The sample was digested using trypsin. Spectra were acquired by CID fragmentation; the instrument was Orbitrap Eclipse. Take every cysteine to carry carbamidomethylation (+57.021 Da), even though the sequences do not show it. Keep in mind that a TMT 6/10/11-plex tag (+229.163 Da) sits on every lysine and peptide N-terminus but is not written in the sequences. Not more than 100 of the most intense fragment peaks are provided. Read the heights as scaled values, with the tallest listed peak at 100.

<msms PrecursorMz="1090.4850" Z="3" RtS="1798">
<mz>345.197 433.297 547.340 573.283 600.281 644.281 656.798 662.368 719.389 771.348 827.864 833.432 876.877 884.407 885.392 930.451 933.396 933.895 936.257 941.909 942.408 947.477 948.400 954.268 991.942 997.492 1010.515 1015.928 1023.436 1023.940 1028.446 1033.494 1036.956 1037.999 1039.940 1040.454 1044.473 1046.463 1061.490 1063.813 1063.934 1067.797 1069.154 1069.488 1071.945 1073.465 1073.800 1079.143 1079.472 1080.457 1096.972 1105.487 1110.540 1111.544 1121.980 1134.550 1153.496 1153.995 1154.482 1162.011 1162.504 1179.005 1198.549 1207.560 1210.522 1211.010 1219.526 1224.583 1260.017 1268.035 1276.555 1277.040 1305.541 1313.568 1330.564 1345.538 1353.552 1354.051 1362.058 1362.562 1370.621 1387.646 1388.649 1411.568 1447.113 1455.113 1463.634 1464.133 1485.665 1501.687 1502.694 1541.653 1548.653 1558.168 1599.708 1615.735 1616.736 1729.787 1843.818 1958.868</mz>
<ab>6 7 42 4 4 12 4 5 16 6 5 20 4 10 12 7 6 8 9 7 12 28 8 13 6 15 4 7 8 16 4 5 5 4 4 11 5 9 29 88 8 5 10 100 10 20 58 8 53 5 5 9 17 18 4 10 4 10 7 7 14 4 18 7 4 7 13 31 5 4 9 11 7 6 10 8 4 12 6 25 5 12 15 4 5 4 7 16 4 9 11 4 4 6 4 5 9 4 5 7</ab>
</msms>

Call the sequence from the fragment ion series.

Converting the precursor at m/z 1090.4850 (3+) to neutral mass gives 3268.433 Da.

Take water plus a proton (19.018) as the start and read the y series from the C-terminus:
y2 433.297: +414.279 = possibly G + K(+229.16) (order not shown)
y3 547.340: +114.043 = N
y4 662.368: +115.028 = D
y5 719.389: +57.021 = G
y6 833.432: +114.043 = N
y7 947.477: +114.045 = N
y8 1110.540: +163.063 = Y
y9 1224.583: +114.043 = N
y10 1387.646: +163.063 = Y
y11 1501.687: +114.041 = N
y12 1615.735: +114.048 = N
y13 1729.787: +114.052 = N
y14 1843.818: +114.031 = N
Intact peptide (MH+) less the final y ion: 1425.62 = a gap of unknown composition

With a proton (1.007) as the starting point, the b ladder from the N-terminus reads:
b1 345.197: +344.190 = D with the terminal +229.16
b3 573.283: +228.086 = possibly M + P, or N + N (order not shown)
b ion 948.400: +375.117 = a gap of unknown composition
b ion 1061.490: +113.090 = L/I
b ion 1198.549: +137.059 = H

Across the two ladders, b 1198.549 to the complement of y 1843.818: 228.08 = possibly M + P, or N + N (order not shown)

These steps get as far as D<gap 228.086><gap 375.117>LH<gap 228.08>NNNNYNYNNGDN<gap 414.279>, leaving the gaps open. Leu and Ile weigh the same, so both are written L.

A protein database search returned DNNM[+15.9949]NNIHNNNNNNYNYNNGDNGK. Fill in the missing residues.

- NN: calculated 228.086, observed 228.086
- M[+15.9949]NN: calculated 375.121, observed 375.117
- NN: calculated 228.086, observed 228.08
- GK[+229.1629]: calculated 414.279, observed 414.279
The peptide's calculated mass is 3268.434 Da.

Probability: 99%
Peak annotations: 547.340 y3 | 1224.583 y9 | 1061.490 b7 | 947.477 y7 | 833.432 y6 | 1198.549 b8 | 1111.544 y8 13C | 1110.540 y8 | 719.389 y5 | 1023.940 b15++ 13C | 1388.649 y10 13C | 997.492 b7-CH4SO | 1354.051 b21-NH3++ 13C | 942.408 b14++ 13C | 1387.646 y10 | 1502.694 y11 13C | 1069.154 prec-CH4SO+++ | 884.407 b6-CH4SO | 1134.550 b8-CH4SO | 1071.945 b16-NH3++ | 1501.687 y11 | 1616.736 y12 13C | 948.400 b6 | 1023.436 b15++ | 933.895 b14-NH3++ 13C | 1207.560 y9-NH3 | 433.297 y2 | 930.451 y7-NH3 | 941.909 b14++ | 345.197 b1 | 933.396 b14-NH3++ | 1362.058 b21++ | 662.368 y4 | 1080.457 b16++ | 1615.735 y12 | 827.864 b12++ | 1033.494 a7 | 1843.818 y14 | 1370.621 y10-NH3 | 573.283 b3 | 656.798 b9++ | 1353.552 b21-NH3++ | 1729.787 y13